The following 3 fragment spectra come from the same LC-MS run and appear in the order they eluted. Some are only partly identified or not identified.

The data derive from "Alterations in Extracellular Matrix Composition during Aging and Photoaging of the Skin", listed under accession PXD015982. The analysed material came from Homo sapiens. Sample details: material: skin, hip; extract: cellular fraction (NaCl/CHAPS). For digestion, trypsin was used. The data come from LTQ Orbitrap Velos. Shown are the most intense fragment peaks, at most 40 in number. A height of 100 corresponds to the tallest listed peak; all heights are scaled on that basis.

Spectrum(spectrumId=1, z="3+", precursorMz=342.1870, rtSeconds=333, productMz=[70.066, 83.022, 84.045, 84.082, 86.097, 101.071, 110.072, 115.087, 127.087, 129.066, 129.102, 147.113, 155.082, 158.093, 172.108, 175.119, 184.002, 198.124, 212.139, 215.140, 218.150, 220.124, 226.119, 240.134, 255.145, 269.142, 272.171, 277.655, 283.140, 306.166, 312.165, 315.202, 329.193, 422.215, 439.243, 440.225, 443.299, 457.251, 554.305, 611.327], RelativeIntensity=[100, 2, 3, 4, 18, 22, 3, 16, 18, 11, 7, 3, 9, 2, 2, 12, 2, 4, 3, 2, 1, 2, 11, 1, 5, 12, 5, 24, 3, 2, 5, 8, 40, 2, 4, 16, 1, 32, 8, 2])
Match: no confident match

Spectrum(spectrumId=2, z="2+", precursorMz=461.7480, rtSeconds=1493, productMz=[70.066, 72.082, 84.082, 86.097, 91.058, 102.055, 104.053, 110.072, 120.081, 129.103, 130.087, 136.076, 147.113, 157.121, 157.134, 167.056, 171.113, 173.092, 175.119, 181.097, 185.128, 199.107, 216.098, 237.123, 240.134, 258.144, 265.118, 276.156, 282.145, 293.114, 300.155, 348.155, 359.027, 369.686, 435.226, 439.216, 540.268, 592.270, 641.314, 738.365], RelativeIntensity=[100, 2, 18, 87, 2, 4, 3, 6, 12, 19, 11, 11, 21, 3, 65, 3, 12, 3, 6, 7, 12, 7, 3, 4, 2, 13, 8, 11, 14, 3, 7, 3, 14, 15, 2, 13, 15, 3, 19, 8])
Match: ALPTTYEK
Estimated confidence: 99%
Source protein: Complement component C9 (C9, P02748)
Taxon: Homo sapiens
Explained peaks:
mz,ion
70.066,imm. P
84.082,imm. K-NH3
86.097,imm. L/I
102.055,imm. E
129.103,y1-H2O
130.087,y1-NH3
136.076,imm. Y
147.113,y1
157.134,a2
171.113,internal-PT-CO
181.097,internal-PT-H2O
185.128,b2
199.107,internal-PT
237.123,internal-TY-CO
258.144,y2-H2O
265.118,internal-TY
276.156,y2
282.145,internal-PTT-H2O
293.114,internal-YE
300.155,internal-PTT
369.686,y6^2+
439.216,y3
540.268,y4
641.314,y5
738.365,y6

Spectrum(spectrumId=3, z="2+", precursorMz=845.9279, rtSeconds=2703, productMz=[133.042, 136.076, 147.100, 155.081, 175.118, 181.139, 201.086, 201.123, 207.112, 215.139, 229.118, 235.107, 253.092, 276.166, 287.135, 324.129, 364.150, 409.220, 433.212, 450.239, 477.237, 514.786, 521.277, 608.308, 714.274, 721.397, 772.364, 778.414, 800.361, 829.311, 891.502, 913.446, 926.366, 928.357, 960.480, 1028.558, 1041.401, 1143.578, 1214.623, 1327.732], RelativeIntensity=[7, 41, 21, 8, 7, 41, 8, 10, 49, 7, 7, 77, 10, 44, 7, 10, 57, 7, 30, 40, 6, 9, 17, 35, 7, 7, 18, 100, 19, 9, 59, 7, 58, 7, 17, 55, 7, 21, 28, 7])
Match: unidentified